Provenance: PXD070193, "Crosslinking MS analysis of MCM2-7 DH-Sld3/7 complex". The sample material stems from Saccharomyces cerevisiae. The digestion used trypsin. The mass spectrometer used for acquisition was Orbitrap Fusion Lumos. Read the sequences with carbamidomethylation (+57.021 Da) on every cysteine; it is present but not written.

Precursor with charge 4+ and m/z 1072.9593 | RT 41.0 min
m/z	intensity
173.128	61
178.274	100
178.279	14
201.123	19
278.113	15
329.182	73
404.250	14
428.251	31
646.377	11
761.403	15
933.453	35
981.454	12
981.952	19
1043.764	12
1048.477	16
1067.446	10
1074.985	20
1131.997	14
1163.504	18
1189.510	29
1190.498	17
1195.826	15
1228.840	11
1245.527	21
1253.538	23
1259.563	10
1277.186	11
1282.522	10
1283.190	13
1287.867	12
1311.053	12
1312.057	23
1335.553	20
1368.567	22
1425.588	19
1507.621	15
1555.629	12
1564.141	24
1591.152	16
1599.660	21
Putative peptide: SIQVYNSNNAANYNDDQDDADERDLLGDDDGDDLEKEK [secure, 99%]
Mods: none; Chemical formula: C173H262N50O78; Share of listed intensity explained: 66%; Source protein: DNA replication licensing factor MCM3 (MCM3, P24279); Species: Saccharomyces cerevisiae; Neutral mass: 4287.808 Da
Interpreted peaks: 173.128 a2; 201.123 b2; 278.113 YN internal; 329.182 b3; 404.250 y3; 428.251 b4; 646.377 y5; 761.403 y6; 933.453 y8; 981.454 y17^2; 981.952 y17^2 13C; 1048.477 y9; 1131.997 y20^2; 1163.504 y10; 1189.510 y21^2; 1253.538 y22^2; 1259.563 b12-NH3; 1287.867 y34^3; 1311.053 y23^2; 1335.553 y12; 1368.567 y24^2; 1425.588 y25^2; 1555.629 y27-NH3^2; 1564.141 y27^2; 1591.152 y28-NH3^2; 1599.660 y28^2